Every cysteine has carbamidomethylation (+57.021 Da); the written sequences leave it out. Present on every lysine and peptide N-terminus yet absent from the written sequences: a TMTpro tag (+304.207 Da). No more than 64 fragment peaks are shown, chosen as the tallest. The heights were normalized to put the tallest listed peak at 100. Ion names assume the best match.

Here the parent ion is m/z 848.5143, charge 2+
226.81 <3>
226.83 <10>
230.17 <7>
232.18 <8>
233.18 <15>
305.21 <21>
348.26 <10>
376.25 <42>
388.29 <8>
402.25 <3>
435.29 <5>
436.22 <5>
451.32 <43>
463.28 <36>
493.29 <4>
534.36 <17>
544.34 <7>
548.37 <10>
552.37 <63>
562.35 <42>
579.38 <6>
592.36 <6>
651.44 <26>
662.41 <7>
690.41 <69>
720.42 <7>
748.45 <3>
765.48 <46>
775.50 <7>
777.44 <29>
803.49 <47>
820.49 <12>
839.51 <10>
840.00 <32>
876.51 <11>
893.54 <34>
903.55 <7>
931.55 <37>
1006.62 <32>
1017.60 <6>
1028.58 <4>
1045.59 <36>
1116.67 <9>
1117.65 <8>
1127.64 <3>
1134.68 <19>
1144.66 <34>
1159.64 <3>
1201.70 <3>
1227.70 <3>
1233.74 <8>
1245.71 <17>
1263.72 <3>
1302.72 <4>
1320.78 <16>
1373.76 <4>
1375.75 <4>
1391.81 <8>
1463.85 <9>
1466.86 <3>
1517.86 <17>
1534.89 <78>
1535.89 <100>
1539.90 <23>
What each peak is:
| m/z | ion |
|---|---|
| 451.32 | y(1) +K |
| 552.37 | y(2) +T |
| 651.44 | y(3) +V |
| 765.48 | y(4) +N |
| 893.54 | y(5) +Q |
| 1006.62 | y(6) +L |
| 1134.68 | y(7) +Q |
| 1233.74 | y(8) +V |
| 1320.78 | y(9) +S |
| 376.25 | b(1) +A |
| 463.28 | b(2) +S |
| 562.35 | b(3) +V |
| 690.41 | b(4) +Q |
| 803.49 | b(5) +L |
| 931.55 | b(6) +Q |
| 1045.59 | b(7) +N |
| 1144.66 | b(8) +V |
| 1245.71 | b(9) +T |
| 748.45 | y(4)-NH3 |
| 876.51 | y(5)-NH3 |
| 1116.67 | y(7)-H2O |
| 1117.65 | y(7)-NH3 |
| 544.34 | b(3)-H2O |
| 1028.58 | b(7)-NH3 |
| 1127.64 | b(8)-NH3 |
| 1227.70 | b(9)-H2O |
| 348.26 | a(1) |
| 435.29 | a(2) |
| 534.36 | a(3) |
| 662.41 | a(4) |
| 775.50 | a(5) |
| 903.55 | a(6) |
| 1017.60 | a(7) |
| 839.51 | precursor-H2O 2+ |
| 840.00 | precursor-NH3 2+ |
| 305.21 | cleaved tag |
Hits: {"ASVQLQNVTK": "99%"}
Mods: only the fixed ones
Precursor error: -2.1 ppm
Matched intensity: 67%
Bonds covered: 9 of 9

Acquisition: Digestion: trypsin. Instrument for these spectra: Orbitrap Fusion Lumos.